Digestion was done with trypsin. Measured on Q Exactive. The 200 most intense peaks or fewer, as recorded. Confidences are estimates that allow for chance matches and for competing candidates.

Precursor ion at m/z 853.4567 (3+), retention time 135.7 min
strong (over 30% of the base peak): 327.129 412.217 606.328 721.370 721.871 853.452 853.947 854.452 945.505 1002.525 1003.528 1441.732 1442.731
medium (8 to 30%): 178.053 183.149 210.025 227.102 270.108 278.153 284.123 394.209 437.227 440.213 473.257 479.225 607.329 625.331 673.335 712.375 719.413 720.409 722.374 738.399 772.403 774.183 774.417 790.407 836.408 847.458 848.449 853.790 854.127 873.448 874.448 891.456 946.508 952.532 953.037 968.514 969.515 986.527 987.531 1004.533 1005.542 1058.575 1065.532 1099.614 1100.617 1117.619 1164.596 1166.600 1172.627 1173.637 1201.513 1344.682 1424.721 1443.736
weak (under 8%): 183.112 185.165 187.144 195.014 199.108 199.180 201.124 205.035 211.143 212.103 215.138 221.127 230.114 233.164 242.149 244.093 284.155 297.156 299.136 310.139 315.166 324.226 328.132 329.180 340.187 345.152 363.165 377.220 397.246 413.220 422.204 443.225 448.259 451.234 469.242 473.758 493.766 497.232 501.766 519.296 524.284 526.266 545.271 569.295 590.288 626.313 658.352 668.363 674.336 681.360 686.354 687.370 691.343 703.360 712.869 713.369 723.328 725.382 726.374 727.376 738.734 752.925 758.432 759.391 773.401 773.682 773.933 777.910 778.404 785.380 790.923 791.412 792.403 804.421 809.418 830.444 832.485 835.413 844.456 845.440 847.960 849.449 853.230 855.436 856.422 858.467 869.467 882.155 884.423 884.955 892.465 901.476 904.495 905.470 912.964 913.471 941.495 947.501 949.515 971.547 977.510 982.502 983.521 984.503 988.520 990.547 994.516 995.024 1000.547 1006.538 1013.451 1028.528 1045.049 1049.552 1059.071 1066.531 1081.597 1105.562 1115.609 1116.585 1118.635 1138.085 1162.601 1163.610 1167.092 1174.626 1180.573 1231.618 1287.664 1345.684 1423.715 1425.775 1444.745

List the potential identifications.
  FTGGVQTVTLIPGDGIGPEISAAVMK - 99%

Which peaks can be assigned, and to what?
y10 (1002.525), y15++ (721.370), y15++ iso1 (721.871), p+++ (853.452), internal PGDG (327.129), y10 iso1 (1003.528), y15 (1441.732), y9 (945.505), y15 iso1 (1442.731), y6 (606.328), internal PGD (270.108), internal PGDGI (440.213), y10 iso2 (1004.533), b9-H2O (873.448), b10-H2O (986.527), y9 iso1 (946.508), y15++ iso2 (722.374), p+++ iso2 (854.127), y15 iso2 (1443.736), y7 (719.413), y2 (278.153), b8-H2O (772.403), y9++ (473.257), b11-H2O (1099.614), y12 (1172.627), internal GPE (284.123), p+++ iso1 (853.790), p-H2O+++ (847.458), b9-H2O iso1 (874.448), y8 (848.449), b8 (790.407), b9 (891.456), y14 (1344.682), b11 (1117.619), y10 iso3 (1005.542), internal PE (227.102), b11-H2O iso1 (1100.617), y6 iso1 (607.329), y15-NH3 (1424.721), y12 iso1 (1173.637), internal IP-CO (183.149), b7-H2O (673.335), b10-H2O iso1 (987.531), y9++ iso1 (473.758), internal PGDGIG (497.232), internal PEISAA (569.295), internal TL (215.138), b8 iso1 (791.412), b9 iso1 (892.465), y3 (377.220), y15-H2O (1423.715), y5 (519.296), b7 (691.343), y14 iso1 (1345.684), y8 iso1 (849.449), y4 (448.259), y11 (1115.609), a2 (221.127), b4 (363.165), internal IP (211.143), internal PE-CO (199.108), internal PGDG iso1 (328.132), internal TGGV (315.166), y10++ (501.766), internal QT-H2O (212.103), internal QT (230.114), y8-H2O (830.444), b6 (590.288), b4-H2O (345.152), internal VQT (329.180), y15 iso3 (1444.745), y13 (1287.664), internal AAV (242.149), b7-H2O iso1 (674.336), b8-H2O iso1 (773.401), internal TL-CO (187.144), internal TV-H2O (183.112), y16++ (777.910), internal TV (201.124), internal PEI (340.187), internal LIP (324.226)

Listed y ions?
y2, y3, y4, y5, y6, y7, y8, y9, y10, y11, y12, y13, y14, y15 and y16.

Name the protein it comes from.
Isocitrate dehydrogenase [NAD] subunit alpha, mitochondrial (IDH3A, P50213, Homo sapiens), residues 27 to 52.

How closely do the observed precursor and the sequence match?
By calculation the m/z is 853.4560, which means an error of +0.8 ppm.

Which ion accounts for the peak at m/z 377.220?
m/z 377.220 is labelled y3, which refers to the last 3 residues (VMK), charge 1+.